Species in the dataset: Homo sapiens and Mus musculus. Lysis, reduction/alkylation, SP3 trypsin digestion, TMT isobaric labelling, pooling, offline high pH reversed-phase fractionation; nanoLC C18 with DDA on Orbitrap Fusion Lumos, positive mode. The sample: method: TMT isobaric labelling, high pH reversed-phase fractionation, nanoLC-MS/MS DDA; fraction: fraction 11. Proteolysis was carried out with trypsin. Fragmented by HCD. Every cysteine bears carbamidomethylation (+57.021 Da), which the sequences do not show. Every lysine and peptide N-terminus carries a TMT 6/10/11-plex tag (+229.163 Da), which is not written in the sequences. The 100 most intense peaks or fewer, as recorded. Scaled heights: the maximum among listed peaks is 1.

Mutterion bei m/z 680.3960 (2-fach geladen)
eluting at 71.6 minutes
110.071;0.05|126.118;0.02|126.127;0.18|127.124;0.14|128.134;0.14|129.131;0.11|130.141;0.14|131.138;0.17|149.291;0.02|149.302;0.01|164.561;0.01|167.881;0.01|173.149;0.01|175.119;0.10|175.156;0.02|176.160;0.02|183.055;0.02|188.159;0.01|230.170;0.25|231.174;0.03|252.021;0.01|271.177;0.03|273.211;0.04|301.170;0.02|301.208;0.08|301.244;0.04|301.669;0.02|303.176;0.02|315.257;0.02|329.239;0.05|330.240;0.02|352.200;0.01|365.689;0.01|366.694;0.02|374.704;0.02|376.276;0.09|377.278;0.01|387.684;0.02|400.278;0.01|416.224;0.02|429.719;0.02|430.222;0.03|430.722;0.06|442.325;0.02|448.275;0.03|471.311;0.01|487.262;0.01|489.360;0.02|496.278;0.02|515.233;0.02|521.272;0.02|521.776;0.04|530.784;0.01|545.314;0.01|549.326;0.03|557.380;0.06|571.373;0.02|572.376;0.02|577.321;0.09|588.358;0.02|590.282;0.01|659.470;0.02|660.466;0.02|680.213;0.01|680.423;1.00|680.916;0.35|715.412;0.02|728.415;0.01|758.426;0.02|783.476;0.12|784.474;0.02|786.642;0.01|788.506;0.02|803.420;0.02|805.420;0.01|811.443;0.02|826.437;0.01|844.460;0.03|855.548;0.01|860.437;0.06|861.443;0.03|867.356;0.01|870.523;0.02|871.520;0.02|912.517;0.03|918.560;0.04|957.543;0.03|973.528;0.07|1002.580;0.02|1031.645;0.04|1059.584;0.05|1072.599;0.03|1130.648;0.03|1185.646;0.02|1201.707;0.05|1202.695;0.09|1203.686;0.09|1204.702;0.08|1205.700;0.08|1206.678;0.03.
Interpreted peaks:
* 175.119 = y1
* 557.380 = y5
* 783.476 = y7
* 912.517 = y8
* 1059.584 = y9
* 301.208 = b1
* 448.275 = b2
* 577.321 = b3
* 803.420 = b5
* 860.437 = b6
* 973.528 = b7
* 1072.599 = b8
* 271.177 = y2-NH3
* 521.776 = y9-NH3^2
* 273.211 = a1
* 549.326 = a3
* 496.278 = int PEGLV
* 230.170 = cleaved tag
* 126.118 = reporter
* 126.127 = reporter
* 127.124 = reporter
* 128.134 = reporter
* 129.131 = reporter
* 130.141 = reporter
* 131.138 = reporter
* 231.174 = cleaved tag M+1
* 784.474 = y7 M+1
* 861.443 = b6 M+1
Hits:
1. AFEPEGLVLR	99%
Error: +1.0 ppm
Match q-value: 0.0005
Protein: GRB2-associated and regulator of MAPK protein 2 (Garem2, Q6PAJ3)
Precursor neutral mass: 1358.777 Da